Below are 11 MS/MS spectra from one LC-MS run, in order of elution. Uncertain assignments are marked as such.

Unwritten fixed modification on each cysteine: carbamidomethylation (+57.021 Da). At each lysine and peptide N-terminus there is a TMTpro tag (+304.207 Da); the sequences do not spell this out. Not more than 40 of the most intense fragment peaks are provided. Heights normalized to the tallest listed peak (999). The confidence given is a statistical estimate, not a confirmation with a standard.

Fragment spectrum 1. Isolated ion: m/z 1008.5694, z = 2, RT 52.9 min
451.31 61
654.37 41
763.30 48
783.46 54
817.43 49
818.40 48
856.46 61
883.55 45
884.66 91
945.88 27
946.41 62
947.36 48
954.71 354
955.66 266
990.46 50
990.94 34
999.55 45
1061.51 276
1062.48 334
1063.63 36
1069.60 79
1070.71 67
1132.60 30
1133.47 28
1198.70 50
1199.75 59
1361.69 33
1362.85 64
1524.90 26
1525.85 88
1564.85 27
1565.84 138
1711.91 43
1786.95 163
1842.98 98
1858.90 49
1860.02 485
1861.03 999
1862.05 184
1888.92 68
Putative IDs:
* GEYYEDAKK via the M+1 peak - 0.99
Chemical formula: C73[13C]21H146N14[15N]6O27
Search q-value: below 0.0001
Species: Streptomyces formicae
Fragment matches:
451.31 → y1
883.55 → y2
954.71 → y3
1069.60 → y4
1198.70 → y5
1361.69 → y6
1524.90 → y7
654.37 → b3
817.43 → b4
946.41 → b5
1061.51 → b6
1132.60 → b7
1564.85 → b8
947.36 → b5 13C
955.66 → y3 13C
1070.71 → y4 13C

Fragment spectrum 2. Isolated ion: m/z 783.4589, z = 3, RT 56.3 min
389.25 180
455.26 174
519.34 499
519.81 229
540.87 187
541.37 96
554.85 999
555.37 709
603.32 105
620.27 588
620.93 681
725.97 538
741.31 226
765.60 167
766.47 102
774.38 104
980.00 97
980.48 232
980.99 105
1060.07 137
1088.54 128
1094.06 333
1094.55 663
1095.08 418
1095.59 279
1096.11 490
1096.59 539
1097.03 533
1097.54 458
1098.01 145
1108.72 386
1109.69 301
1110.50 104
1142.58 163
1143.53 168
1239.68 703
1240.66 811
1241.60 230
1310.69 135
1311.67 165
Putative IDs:
* KTAQAPPTQAQLDTLR via the M+1 peak - 0.90
Chemical formula: C90[13C]14H177N25[15N]4O31
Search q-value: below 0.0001
Species: Streptomyces formicae
Fragment matches:
389.25 → y3
1142.58 → y10
1239.68 → y11
620.27 → y11^2+
1310.69 → y12
455.26 → b3^2+
519.34 → b4^2+
1108.72 → b5
554.85 → b5^2+
603.32 → b6^2+
980.48 → b13^2+
1109.69 → b5 13C

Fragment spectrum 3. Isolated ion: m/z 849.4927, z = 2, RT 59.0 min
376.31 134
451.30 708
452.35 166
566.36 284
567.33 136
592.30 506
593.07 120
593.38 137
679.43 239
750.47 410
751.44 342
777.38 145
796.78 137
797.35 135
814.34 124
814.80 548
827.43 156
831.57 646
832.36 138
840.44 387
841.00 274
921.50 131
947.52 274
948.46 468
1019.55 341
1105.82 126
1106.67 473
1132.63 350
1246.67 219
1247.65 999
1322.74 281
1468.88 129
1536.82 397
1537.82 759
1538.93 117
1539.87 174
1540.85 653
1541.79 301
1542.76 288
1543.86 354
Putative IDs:
* ATDANAVALDK via the M+1 peak - 0.80
* ATDAN(deam)AVALDK - 0.15
The 1 Da shift has two readings: isotope or deamidation.
Species: Streptomyces formicae
Fragment matches, assuming the first:
451.30 → y1
566.36 → y2
679.43 → y3
750.47 → y4
1105.82 → y8
376.31 → b1
592.30 → b3
777.38 → b5
947.52 → b7
1246.67 → b10
840.44 → precursor-H2O^2+
452.35 → y1 13C
567.33 → y2 13C

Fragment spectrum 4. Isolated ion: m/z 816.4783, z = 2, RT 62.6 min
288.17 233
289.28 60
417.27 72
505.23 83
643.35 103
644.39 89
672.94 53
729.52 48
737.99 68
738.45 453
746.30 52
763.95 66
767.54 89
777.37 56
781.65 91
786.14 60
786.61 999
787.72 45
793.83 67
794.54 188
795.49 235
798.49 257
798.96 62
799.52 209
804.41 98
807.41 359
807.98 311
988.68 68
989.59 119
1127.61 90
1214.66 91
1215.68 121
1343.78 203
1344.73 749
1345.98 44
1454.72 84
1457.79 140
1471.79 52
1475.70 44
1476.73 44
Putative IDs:
* AELTIRPEEIR via the M+1 peak - 0.99
Chemical formula: C65[13C]7H124N18[15N]2O22
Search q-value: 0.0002
Species: Streptomyces formicae
Fragment matches:
288.17 → y2
417.27 → y3
643.35 → y5
505.23 → b2
988.68 → b6
1214.66 → b8
1343.78 → b9
807.41 → precursor-H2O^2+

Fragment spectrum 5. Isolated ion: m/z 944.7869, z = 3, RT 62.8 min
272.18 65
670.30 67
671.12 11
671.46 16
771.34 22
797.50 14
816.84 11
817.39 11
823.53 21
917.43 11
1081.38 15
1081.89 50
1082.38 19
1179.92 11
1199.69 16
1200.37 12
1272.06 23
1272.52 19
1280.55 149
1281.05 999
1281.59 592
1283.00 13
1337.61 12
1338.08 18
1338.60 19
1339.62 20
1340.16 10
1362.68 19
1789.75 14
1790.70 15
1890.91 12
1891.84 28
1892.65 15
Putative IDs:
* SYDTPPPALDRDAEYSQFSDPR via the M+1 peak - 0.90
Chemical formula: C118[13C]7H184N30[15N]2O43
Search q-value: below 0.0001
Species: Streptomyces formicae
Fragment matches:
272.18 → y2
1081.89 → y19^2+
670.30 → b3
771.34 → b4
1281.05 → b20^2+
671.12 → b3 13C

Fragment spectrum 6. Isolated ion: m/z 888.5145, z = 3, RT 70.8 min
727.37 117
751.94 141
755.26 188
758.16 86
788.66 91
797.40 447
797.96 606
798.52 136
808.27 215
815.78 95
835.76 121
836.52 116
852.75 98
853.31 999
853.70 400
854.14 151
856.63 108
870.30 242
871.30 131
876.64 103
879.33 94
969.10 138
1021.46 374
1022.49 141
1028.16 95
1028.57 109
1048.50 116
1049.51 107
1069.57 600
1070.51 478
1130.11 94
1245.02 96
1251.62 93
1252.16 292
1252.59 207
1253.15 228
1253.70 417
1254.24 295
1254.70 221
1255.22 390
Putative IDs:
* TTTPTIELKPSSAPLAAAER via the M+1 peak - 0.85
Chemical formula: C105[13C]14H202N26[15N]4O37
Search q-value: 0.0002
Species: Streptomyces formicae
Fragment matches:
727.37 → y7
1069.57 → y11
808.27 → y13^2+
1028.57 → y17^2+
1048.50 → b7
797.96 → b9^2+
1245.02 → b19^2+
1070.51 → y11 13C

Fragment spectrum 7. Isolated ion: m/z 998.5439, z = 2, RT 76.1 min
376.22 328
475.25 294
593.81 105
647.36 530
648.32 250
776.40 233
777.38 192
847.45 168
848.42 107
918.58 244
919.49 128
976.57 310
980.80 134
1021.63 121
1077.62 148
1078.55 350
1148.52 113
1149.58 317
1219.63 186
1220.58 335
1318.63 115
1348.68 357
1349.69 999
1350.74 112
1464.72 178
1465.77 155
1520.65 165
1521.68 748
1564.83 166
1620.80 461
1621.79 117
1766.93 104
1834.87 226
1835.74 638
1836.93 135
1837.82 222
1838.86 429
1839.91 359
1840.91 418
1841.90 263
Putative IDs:
* AVGDEAAGGTALFVGTVR via the M+1 peak - 0.90
Chemical formula: C81[13C]7H144N22[15N]2O28
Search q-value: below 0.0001
Species: Streptomyces formicae
Fragment matches:
1077.62 → y11
1148.52 → y12
1219.63 → y13
1348.68 → y14
1520.65 → y16
376.22 → b1
475.25 → b2
647.36 → b4
776.40 → b5
847.45 → b6
918.58 → b7
1464.72 → b13
1620.80 → b15
648.32 → b4 13C
848.42 → b6 13C
919.49 → b7 13C
1465.77 → b13 13C
1621.79 → b15 13C

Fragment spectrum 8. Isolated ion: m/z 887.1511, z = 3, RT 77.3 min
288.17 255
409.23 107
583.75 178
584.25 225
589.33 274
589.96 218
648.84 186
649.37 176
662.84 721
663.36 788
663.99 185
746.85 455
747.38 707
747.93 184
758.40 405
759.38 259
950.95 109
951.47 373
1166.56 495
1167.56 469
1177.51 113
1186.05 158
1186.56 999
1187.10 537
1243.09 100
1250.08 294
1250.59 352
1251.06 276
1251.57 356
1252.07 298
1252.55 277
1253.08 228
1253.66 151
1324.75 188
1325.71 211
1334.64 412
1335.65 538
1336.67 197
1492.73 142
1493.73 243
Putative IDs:
* YKGGYFPAPPVDHFADLR via the M+1 peak - 0.85
Chemical formula: C114[13C]14H186N26[15N]4O31
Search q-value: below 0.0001
Fragment matches:
288.17 → y2
758.40 → y6
1166.56 → y10
584.25 → y10^2+
1334.64 → y12
589.33 → b5^2+
1324.75 → b6
663.36 → b6^2+
1492.73 → b8
747.38 → b8^2+
951.47 → b12^2+
1186.56 → b16^2+
1243.09 → b17^2+
759.38 → y6 13C

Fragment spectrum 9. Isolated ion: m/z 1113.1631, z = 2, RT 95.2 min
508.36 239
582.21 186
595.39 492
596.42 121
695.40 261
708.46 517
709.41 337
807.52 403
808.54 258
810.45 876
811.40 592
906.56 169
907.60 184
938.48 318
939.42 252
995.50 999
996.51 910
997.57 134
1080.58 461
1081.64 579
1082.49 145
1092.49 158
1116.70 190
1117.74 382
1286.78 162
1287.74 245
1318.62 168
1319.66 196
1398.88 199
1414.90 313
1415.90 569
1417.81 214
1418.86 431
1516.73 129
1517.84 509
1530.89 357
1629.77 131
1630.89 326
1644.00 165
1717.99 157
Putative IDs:
* NYIDQGIPLVVLSGK via the M+1 peak - 0.55
* NYIDQ(deam)GIPLVVLSGK - 0.45
The 1 Da shift has two readings: isotope or deamidation.
Species: Streptomyces formicae
Fragment matches, assuming the first:
508.36 → y2
595.39 → y3
708.46 → y4
807.52 → y5
906.56 → y6
1116.70 → y8
1286.78 → y10
1414.90 → y11
582.21 → b2
695.40 → b3
810.45 → b4
938.48 → b5
995.50 → b6
1318.62 → b9
1417.81 → b10
1516.73 → b11
596.42 → y3 13C
808.54 → y5 13C
811.40 → b4 13C

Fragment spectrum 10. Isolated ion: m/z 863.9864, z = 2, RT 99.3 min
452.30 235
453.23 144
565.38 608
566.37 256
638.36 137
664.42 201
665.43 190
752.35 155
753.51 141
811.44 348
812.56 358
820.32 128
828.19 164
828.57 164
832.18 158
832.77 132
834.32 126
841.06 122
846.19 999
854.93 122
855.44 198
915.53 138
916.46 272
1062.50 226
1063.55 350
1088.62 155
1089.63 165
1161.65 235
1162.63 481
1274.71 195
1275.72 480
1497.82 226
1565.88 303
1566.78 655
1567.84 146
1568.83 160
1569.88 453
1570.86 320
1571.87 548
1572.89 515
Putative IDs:
* FWNYFVGGK via the M+1 peak - 0.99
Chemical formula: C73[13C]14H122N14[15N]4O18
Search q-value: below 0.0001
Species: Streptomyces formicae
Fragment matches:
565.38 → y3
664.42 → y4
811.44 → y5
1088.62 → y7
1274.71 → y8
452.30 → b1
638.36 → b2
752.35 → b3
915.53 → b4
1062.50 → b5
1161.65 → b6
1275.72 → b8
855.44 → precursor-NH3^2+
566.37 → y3 13C

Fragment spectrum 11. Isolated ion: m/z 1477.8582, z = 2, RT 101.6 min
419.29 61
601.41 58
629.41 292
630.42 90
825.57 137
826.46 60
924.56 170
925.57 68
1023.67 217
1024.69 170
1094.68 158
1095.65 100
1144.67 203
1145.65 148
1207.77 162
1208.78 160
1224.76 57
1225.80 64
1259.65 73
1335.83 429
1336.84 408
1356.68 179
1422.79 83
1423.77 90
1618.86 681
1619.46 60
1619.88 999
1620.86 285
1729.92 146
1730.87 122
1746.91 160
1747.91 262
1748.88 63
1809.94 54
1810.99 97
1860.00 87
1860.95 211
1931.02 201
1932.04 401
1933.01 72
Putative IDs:
* NPLPVVVALQPVYDTQGTALVVVTR via the M+1 peak - 0.90
Chemical formula: C129[13C]7H226N32[15N]2O38
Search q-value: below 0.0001
Species: Streptomyces formicae
Fragment matches:
1144.67 → y11
1259.65 → y12
1422.79 → y13
1618.86 → y15
1746.91 → y16
1860.00 → y17
1931.02 → y18
419.29 → b1
629.41 → b3
825.57 → b5
924.56 → b6
1023.67 → b7
1094.68 → b8
1207.77 → b9
1335.83 → b10
1809.94 → b14
1729.92 → y16-NH3
601.41 → a3
630.42 → b3 13C
826.46 → b5 13C
925.57 → b6 13C
1024.69 → b7 13C
1095.65 → b8 13C
1145.65 → y11 13C
1336.84 → b10 13C
1423.77 → y13 13C
1730.87 → y16-NH3 13C

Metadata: This sample is of Streptomyces formicae origin. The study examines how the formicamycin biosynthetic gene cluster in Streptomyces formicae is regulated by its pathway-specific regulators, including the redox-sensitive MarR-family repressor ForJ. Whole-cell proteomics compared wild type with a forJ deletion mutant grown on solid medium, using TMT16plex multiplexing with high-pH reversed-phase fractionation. Recorded for this sample: material: whole-cell biomass; medium: SFM agar; time: 5 days growth. Digestion of the proteins employed trypsin. Fragmentation was carried out by CID, with Orbitrap Eclipse as the instrument. MS2 resolution: low (0.5 m/z tolerance).